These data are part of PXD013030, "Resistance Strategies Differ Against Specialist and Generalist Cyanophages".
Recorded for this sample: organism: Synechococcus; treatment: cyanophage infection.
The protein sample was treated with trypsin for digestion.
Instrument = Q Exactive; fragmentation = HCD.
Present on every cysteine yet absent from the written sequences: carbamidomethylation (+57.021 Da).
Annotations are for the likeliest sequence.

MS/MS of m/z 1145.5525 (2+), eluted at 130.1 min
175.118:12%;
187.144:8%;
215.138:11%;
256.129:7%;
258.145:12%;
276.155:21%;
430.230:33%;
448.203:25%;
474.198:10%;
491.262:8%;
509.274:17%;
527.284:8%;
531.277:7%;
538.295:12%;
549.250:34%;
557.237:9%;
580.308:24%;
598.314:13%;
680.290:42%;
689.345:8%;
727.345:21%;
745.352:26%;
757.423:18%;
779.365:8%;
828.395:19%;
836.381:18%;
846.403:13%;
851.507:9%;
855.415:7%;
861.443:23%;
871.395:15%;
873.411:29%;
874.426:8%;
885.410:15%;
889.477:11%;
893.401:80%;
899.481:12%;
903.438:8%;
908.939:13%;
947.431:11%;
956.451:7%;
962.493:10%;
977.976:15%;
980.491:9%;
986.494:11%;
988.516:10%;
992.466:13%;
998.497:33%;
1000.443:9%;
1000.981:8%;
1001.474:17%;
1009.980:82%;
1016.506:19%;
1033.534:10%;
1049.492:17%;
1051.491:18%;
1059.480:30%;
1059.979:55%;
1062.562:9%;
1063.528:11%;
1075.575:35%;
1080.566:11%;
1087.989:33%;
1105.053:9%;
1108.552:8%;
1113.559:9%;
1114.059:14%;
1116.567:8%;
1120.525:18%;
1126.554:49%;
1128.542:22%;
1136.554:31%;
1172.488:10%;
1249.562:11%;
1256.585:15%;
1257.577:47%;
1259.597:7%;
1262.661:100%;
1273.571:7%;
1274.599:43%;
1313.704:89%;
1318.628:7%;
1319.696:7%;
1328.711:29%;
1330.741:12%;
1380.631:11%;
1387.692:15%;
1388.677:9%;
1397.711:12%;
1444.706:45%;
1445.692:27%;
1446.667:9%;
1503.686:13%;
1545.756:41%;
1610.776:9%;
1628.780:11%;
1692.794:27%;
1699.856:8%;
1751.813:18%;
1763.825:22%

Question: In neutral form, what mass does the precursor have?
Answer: With 1.00728 as the proton mass, (m/z − 1.00728) × 2 = 2289.090 Da.

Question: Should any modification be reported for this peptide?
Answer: Yes, specifically oxidation on M8.

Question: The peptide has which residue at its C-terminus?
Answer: Lysine, K.

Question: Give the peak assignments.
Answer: {"276.155": "y2", "448.203": "y4", "549.250": "y5", "680.290": "y6", "779.365": "y7", "836.381": "y8", "893.401": "y9", "992.466": "y10", "1049.492": "y11", "1274.599": "y13", "1387.692": "y14", "1444.706": "y15", "1545.756": "y16", "1692.794": "y17", "1763.825": "y18", "1009.980": "y21^2+", "527.284": "b6", "598.314": "b7", "745.352": "b8", "846.403": "b9", "1016.506": "b11", "1397.711": "b15", "258.145": "y2-H2O", "1128.542": "y12-H2O", "1256.585": "y13-H2O", "1257.577": "y13-NH3", "873.411": "y18-H2O^2+", "908.939": "y19-H2O^2+", "977.976": "y21-CH4SO^2+", "1000.981": "y21-H2O^2+", "1001.474": "y21-NH3^2+", "1051.491": "y22-H2O^2+", "509.274": "b6-H2O", "580.308": "b7-H2O", "727.345": "b8-H2O", "828.395": "b9-H2O", "885.410": "b10-H2O", "998.497": "b11-H2O", "1080.566": "b12-CH4SO", "1126.554": "b12-H2O", "988.516": "a11", "1113.559": "parent-CH4SO^2+", "1136.554": "parent-H2O^2+", "256.129": "internal GTP", "474.198": "internal PSAAM[+15.9949]", "1114.059": "parent-CH4SO^2+ isotope"}

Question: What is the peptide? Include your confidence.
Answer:
* LGTPSAAM[+15.9949]TGIQPGVGGVMTGDEK	very high

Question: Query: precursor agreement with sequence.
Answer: The mass error is -3.3 ppm, as the calculated m/z is 1145.5563.